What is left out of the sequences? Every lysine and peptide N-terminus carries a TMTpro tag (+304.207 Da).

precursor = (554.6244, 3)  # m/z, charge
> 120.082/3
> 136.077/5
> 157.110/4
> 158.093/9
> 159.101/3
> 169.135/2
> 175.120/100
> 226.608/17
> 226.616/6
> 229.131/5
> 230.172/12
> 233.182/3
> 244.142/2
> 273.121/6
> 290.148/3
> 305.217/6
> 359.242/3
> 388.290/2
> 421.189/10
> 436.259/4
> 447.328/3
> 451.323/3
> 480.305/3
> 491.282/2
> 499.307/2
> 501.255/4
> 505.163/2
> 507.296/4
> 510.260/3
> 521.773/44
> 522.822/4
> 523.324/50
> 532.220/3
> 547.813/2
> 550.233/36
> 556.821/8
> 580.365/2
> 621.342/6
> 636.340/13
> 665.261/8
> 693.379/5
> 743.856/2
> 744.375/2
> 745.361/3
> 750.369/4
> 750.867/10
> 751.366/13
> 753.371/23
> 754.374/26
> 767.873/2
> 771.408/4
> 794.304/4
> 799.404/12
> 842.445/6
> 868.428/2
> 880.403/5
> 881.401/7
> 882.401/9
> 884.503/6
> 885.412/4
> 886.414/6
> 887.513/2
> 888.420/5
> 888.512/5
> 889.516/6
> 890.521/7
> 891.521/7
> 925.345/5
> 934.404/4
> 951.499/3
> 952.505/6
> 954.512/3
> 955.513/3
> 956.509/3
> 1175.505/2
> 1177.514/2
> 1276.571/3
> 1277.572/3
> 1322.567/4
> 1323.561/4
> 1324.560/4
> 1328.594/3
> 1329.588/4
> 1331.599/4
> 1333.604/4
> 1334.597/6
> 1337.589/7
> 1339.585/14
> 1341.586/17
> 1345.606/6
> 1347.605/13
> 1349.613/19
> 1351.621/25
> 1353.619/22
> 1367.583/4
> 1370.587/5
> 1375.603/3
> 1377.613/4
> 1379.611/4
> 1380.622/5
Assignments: 175.120 [y1 +R] | 290.148 [y2 +D] | 421.189 [y3 +M] | 550.233 [y4 +E] | 665.261 [y5 +D] | 794.304 [y6 +E] | 925.345 [y7 +M] | 499.307 [b3++ +KME] | 556.821 [b4++ +D] | 621.342 [b5++ +E] | 744.375 [b7++ +MD] | 157.110 [y1-H2O] | 158.093 [y1-NH3] | 273.121 [y2-NH3] | 532.220 [y4-H2O] | 547.813 [b4-H2O++] | 505.163 [int(MEDE)] | 305.217 [whole tag]
Match: KMEDEMDR [confident]
PTMs: only the fixed ones
Elemental formula: C56[13C]14H118N14[15N]4O23S2
Precursor error: +6.2 ppm
Explained intensity: 26%
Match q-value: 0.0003
Species: Mus musculus
Measured neutral mass: 1660.851 Da

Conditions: Taxonomy: Mus musculus. Sample conditions: run type: fraction series; material: neocortex; fraction: basic pH fraction 54. The sample was digested using trypsin. The mass spectrometer used was Orbitrap Exploris 480, with HCD as the fragmentation method.